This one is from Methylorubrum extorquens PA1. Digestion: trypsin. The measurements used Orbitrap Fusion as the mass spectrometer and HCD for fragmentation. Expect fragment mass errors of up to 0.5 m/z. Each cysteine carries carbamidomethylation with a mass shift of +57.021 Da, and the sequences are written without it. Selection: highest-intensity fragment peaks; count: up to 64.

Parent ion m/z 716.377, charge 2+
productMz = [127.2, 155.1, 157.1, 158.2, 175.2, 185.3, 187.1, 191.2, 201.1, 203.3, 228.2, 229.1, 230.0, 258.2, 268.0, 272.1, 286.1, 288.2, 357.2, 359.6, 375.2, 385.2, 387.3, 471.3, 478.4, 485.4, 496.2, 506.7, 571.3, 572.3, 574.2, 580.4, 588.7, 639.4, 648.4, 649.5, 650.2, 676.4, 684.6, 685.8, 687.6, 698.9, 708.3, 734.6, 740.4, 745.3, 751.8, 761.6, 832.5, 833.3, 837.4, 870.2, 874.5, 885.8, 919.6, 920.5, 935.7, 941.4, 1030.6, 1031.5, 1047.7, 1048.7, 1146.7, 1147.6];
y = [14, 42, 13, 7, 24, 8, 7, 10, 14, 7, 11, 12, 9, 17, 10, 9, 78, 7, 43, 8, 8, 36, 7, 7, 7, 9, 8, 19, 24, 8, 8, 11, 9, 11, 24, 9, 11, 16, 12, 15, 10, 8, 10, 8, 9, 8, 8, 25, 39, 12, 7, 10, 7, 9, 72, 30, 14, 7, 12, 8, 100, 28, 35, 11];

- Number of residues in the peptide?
  13 residues long.

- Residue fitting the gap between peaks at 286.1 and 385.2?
  The observed gap, 99.1, agrees with the residue mass of valine (V), 99.1.

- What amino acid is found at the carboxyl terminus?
  Arginine, i.e. R.

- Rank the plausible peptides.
  GPMVQSAITQMLR (high)

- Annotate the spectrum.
  a2 at 127.2, b2 at 155.1, y1-18 at 157.1, y1 at 175.2, a3 at 258.2, b3 at 286.1, y2 at 288.2, a4 at 357.2, b4 at 385.2, a5 at 485.4, b5-17 at 496.2, y11(2+) at 639.4, y5 at 648.4, y5 isotope at 649.5, y6 at 761.6, y7 at 832.5, y7 isotope at 833.3, y8 at 919.6, y8 isotope at 920.5, y9-17 at 1030.6, y9-17 isotope at 1031.5, y9 at 1047.7, y9 isotope at 1048.7, y10 at 1146.7, y10 isotope at 1147.6

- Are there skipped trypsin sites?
  There are none.

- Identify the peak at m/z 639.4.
  Ion: y11(2+). m/z: 639.4. Corresponds to the last 11 residues (MVQSAITQMLR), charge 2+.